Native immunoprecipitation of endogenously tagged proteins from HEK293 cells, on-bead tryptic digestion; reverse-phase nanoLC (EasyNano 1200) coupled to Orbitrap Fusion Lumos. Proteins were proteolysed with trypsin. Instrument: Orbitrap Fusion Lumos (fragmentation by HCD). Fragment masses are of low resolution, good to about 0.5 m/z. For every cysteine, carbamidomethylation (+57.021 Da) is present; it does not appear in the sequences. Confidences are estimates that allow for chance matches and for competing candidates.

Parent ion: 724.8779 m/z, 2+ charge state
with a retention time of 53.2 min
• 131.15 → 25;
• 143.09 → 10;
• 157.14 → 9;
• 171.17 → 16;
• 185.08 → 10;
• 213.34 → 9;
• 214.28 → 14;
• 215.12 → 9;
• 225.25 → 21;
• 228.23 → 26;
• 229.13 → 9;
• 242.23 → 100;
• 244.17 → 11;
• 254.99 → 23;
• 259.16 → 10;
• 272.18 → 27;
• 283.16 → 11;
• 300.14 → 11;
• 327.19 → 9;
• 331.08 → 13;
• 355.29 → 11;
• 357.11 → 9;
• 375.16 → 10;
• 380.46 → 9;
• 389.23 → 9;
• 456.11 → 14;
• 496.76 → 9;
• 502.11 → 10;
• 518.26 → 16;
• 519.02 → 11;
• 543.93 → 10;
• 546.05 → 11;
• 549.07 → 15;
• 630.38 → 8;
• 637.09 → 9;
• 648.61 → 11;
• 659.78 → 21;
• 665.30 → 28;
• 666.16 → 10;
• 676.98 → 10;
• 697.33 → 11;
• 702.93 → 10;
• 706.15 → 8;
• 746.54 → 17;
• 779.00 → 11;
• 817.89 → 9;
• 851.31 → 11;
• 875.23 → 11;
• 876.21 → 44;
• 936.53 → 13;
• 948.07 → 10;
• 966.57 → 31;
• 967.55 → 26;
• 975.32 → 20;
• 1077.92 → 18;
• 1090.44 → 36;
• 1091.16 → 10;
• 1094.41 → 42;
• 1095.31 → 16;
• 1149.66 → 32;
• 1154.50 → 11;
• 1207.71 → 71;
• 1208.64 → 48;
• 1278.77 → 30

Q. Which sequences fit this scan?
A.
  IQIQDWFSNGIK | 0.99

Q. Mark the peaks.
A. a2 = 214.28; b2-17 = 225.25; b2 = 242.23; y3-17 = 300.14; a3 = 327.19; b3 = 355.29; y5 = 518.26; y6 = 665.30; y6+i = 666.16; y7 = 851.31; y8 = 966.57; y9 = 1094.41; y9+i = 1095.31; y10 = 1207.71; y10+i = 1208.64